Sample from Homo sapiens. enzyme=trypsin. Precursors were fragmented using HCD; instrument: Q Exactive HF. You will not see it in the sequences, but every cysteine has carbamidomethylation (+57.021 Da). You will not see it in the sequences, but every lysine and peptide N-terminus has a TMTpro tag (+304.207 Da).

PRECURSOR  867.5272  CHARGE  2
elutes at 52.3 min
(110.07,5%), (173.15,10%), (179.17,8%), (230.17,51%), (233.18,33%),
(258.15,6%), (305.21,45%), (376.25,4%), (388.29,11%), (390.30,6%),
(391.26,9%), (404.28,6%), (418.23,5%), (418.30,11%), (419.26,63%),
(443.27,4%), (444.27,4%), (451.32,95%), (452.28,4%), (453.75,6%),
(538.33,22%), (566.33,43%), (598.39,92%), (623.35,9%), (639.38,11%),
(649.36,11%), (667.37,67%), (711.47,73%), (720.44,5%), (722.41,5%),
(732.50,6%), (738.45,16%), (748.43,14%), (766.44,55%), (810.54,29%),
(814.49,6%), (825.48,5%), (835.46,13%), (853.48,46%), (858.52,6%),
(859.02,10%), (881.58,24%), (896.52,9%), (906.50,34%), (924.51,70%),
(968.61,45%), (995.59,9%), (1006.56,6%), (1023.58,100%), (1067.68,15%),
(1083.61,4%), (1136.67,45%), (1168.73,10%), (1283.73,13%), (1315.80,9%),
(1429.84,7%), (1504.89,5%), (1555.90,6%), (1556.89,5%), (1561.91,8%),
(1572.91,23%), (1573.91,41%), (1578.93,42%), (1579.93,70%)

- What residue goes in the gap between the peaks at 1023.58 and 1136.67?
  The gap comes to 113.09. The residue that fits is leucine or isoleucine (L/I), residue mass 113.08.

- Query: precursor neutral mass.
  1733.040 Da, obtained as 2 × (m/z − 1.00728).

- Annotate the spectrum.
  258.15: VSA internal, 305.21: cleaved tag, 391.26: a1+, 419.26: b1+, 451.32: y1+, 538.33: a2+, 566.33: b2+, 598.39: y2+, 639.38: a3+, 649.36: b3-H2O+, 667.37: b3+, 711.47: y3+, 738.45: a4+, 748.43: b4-H2O+, 766.44: b4+, 810.54: y4+, 825.48: a5+, 835.46: b5-H2O+, 853.48: b5+, 858.52: prec-H2O++, 859.02: prec-NH3++, 881.58: y5+, 896.52: a6+, 906.50: b6-H2O+, 924.51: b6+, 968.61: y6+, 995.59: a7+, 1006.56: b7-NH3+, 1023.58: b7+, 1067.68: y7+, 1136.67: b8+, 1168.73: y8+, 1283.73: b9+, 1315.80: y9+

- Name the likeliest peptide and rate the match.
  NFTVSAVIFK 0.99

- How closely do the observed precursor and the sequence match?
  The computed m/z is 867.5259; the error is therefore +1.5 ppm.